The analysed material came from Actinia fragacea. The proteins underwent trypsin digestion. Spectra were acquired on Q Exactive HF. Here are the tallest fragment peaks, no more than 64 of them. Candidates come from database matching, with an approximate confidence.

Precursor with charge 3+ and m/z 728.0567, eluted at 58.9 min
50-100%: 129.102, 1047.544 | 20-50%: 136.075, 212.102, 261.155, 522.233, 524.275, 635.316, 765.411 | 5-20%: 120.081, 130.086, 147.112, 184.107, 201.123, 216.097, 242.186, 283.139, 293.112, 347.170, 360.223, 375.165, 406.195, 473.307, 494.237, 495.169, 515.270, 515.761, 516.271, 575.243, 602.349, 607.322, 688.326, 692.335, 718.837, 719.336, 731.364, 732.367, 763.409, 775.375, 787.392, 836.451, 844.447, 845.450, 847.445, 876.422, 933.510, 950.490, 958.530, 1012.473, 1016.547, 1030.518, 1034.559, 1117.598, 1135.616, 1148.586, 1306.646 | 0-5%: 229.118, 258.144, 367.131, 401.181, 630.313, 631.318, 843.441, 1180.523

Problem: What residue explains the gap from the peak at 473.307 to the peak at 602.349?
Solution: The distance between the peaks is 129.042, which fits the residue mass of glutamate (E), 129.043.

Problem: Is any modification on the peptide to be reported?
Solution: Nope.

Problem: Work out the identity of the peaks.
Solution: {"y1": 147.112, "y2": 261.155, "y3": 360.223, "y4": 473.307, "y5": 602.349, "y6": 765.411, "y7": 836.451, "y8": 950.490, "y9": 1047.544, "y9^2+": 524.275, "y10": 1148.586, "b2": 242.186, "b7": 763.409, "b9": 933.510, "b10": 1034.559, "b11": 1135.616, "y1-H2O": 129.102, "y1-NH3": 130.086, "y9-NH3": 1030.518, "y9-H2O^2+": 515.270, "y9-NH3^2+": 515.761, "b10-H2O": 1016.547, "b11-H2O": 1117.598, "int(PN-CO)": 184.107, "int(PN)": 212.102, "int(PNA)": 283.139, "int(YE)": 293.112, "int(PGGY)": 375.165, "int(YEL)": 406.195, "int(PGGYF)": 522.233, "int(PNAYE)": 575.243, "int(PGGYFI)": 635.316, "int(PNAYEL)": 688.326, "immonium F": 120.081, "immonium Y": 136.075}

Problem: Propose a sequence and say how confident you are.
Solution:
#1 LKPGGYFIGTTPNAYELVNK (near certain)

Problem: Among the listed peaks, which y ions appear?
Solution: y1, y2, y3, y4, y5, y6, y7, y8, y9 and y10.

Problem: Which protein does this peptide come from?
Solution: mRNA (guanine-N(7))-methyltransferase (LOC116289651, A0A6P8HIP5, Actinia tenebrosa), residues 241 to 260.

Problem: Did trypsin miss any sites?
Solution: The peptide contains none.